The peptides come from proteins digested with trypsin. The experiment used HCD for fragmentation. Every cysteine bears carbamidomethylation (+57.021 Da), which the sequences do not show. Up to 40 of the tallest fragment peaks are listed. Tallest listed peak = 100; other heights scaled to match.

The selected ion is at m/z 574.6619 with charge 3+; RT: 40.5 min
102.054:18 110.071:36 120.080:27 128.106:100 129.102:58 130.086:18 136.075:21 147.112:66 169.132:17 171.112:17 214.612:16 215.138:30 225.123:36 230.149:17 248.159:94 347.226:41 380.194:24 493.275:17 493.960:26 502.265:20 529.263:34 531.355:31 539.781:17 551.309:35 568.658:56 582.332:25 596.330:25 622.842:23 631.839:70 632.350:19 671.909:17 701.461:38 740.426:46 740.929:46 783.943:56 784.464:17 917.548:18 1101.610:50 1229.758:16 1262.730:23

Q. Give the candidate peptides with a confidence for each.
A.
1. (ac)-LSHLKPSSEGLAIVTK, 99%

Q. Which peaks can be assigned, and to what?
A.
102.054  imm(E)
110.071  imm(H)
128.106  a_1
129.102  y_1-H2O
130.086  y_1-NH3
147.112  y_1
171.112  int. GL
215.138  a_2
225.123  b_2-H2O
230.149  y_2-H2O
248.159  y_2
347.226  y_3
380.194  b_3
493.275  b_4
502.265  b_9-H2O²⁺
531.355  y_5
539.781  b_10²⁺
551.309  y_11²⁺
568.658  precursor-H2O³⁺
596.330  b_11²⁺
622.842  b_12-H2O²⁺
631.839  b_12²⁺
671.909  y_13²⁺
701.461  y_7
740.426  y_14²⁺
740.929  y_14²⁺+i
783.943  y_15²⁺
917.548  y_9
1101.610  y_11